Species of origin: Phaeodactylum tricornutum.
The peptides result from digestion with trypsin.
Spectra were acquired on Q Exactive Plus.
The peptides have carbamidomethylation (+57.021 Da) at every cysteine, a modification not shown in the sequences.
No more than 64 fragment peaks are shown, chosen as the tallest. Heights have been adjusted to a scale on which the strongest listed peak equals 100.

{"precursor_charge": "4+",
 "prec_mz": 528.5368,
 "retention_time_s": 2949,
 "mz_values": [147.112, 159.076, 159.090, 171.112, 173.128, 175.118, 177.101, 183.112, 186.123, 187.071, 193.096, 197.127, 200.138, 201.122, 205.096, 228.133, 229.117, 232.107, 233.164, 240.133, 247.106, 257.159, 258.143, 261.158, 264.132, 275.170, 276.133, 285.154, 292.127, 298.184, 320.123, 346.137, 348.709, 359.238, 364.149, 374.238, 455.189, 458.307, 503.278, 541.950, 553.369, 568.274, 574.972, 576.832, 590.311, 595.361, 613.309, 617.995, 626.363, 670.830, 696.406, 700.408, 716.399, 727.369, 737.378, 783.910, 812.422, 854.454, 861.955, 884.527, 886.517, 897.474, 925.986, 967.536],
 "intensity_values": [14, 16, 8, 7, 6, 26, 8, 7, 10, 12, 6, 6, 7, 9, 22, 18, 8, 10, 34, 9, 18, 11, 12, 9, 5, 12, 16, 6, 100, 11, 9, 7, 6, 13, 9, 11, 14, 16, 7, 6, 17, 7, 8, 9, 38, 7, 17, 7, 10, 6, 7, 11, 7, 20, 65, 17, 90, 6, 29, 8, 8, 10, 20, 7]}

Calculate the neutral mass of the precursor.
Taking the proton mass 1.00728 off the m/z and then multiplying by 4 gives 2110.118 Da.

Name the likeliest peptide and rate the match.
IFGAVGLIDRDEETHVLAR (99%)

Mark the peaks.
175.118 -> y_1 | 228.133 -> internal-GAV | 233.164 -> a_2 | 261.158 -> b_2 | 276.133 -> internal-FGA | 285.154 -> internal-GAVG | 298.184 -> y_5(2+) | 348.709 -> y_6(2+) | 359.238 -> y_3 | 458.307 -> y_4 | 541.950 -> y_14(3+) | 574.972 -> y_15(3+) | 595.361 -> y_5 | 613.309 -> y_10(2+) | 670.830 -> y_11(2+) | 696.406 -> y_6 | 727.369 -> y_12(2+) | 783.910 -> y_13(2+) | 812.422 -> y_14(2+) | 861.955 -> y_15(2+) | 897.474 -> y_16(2+) | 925.986 -> y_17(2+)

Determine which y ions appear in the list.
y1, y3, y4, y5, y6, y10, y11, y12, y13, y14, y15, y16 and y17.

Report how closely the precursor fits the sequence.
Since the calculated m/z is 528.5366, the error works out to +0.5 ppm.

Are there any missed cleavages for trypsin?
missed=1; after R10.

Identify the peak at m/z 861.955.
That peak, m/z 861.955, is y_15(2+): the last 15 residues (VGLIDRDEETHVLAR), charge 2+.